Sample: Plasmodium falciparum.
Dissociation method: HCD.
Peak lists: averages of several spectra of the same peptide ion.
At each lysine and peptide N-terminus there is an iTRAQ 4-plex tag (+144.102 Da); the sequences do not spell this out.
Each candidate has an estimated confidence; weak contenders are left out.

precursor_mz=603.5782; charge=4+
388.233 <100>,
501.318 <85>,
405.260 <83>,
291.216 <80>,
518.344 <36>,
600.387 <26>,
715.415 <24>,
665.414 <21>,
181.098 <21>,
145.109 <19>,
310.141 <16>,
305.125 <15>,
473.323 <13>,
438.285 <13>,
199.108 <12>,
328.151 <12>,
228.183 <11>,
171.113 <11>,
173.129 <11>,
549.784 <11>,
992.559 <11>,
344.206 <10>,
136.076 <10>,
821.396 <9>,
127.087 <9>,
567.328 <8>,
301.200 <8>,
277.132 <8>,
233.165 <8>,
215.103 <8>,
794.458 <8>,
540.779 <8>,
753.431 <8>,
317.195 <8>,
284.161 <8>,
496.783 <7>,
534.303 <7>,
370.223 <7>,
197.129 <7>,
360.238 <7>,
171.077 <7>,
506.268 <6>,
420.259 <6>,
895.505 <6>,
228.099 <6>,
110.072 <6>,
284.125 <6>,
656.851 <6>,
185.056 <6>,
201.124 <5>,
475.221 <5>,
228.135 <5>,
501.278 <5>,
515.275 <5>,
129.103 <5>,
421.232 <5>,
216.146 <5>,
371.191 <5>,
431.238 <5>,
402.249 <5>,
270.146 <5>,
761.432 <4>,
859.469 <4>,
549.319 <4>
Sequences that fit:
  ATAIVDSGTSSITAPTEFLNK (confidence 99%)
Formula: C100[13C]6H175N25[15N]2O36
Explained intensity: 73%
Protein's organism: Plasmodium falciparum
Order not fixed by the main ion series: S7-G8, T9-A14
Annotation:
ion	m/z
y1+	291.216
y2+	405.260
y3+	518.344
y4+	665.414
y5+	794.458
y6+	895.505
y7+	992.559
y7++	496.783
b1+	216.146
b2+	317.195
b3+	388.233
b4+	501.318
b5+	600.387
b6+	715.415
b8+	859.469
b3-H2O+	370.223
a3+	360.238
a4+	473.323
int(PT-CO)	171.113
int(SI-CO)	173.129
int(PT-H2O)	181.098
int(PT)	199.108
int(SI)	201.124
int(VD)	215.103
int(LN)	228.135
int(TAP)	270.146
int(PTE-H2O)	310.141
int(PTE)	328.151
int(TAPT)	371.191
int(PTEF)	475.221
whole tag	145.109